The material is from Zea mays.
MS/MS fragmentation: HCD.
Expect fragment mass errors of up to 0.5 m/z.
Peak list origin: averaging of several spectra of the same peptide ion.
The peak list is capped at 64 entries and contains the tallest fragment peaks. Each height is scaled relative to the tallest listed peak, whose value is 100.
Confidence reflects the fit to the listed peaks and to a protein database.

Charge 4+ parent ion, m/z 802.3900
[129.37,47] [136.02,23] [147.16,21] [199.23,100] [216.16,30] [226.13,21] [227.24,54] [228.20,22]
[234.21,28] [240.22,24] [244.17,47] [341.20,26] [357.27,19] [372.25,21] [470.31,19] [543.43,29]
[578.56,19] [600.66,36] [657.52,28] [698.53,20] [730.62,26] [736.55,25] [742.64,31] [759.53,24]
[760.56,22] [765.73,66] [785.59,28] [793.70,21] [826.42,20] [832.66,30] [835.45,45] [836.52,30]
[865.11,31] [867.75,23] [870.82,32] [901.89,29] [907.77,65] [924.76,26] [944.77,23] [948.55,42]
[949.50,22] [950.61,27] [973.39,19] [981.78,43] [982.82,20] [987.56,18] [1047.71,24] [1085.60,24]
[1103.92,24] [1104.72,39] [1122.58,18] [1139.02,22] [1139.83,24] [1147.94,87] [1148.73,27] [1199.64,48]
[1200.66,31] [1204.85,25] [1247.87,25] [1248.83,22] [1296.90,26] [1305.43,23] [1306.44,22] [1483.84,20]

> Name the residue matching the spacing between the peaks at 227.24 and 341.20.
gap=113.96; residue=asparagine (N); residue mass=114.04

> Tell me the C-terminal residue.
Lysine, symbol K.

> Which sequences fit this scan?
ILNEQDSLSNMNNHIGIVEHLEQNTESK, 0.99

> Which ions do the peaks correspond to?
199.23 [a2]; 1147.94 [y20^2]; 765.73 [y20^3]; 227.24 [b2]; 835.45 [y7]; 981.78 [y17^2]; 948.55 [y8]; 870.82 [y23^3]; 742.64 [y13^2]; 836.52 [y7 isotope]; 216.16 [y2-H2O]; 543.43 [y9^2]; 234.21 [y2]; 657.52 [y11^2]; 341.20 [b3]; 924.76 [y16^2]; 736.55 [y19^3]; 1247.87 [y22^2]; 1103.92 [y19^2]; 1085.60 [y9]; 1305.43 [y23^2]; 867.75 [y15^2]; 949.50 [y8 isotope]; 147.16 [y1]; 1483.84 [y13]; 698.53 [y18^3]; 470.31 [b4]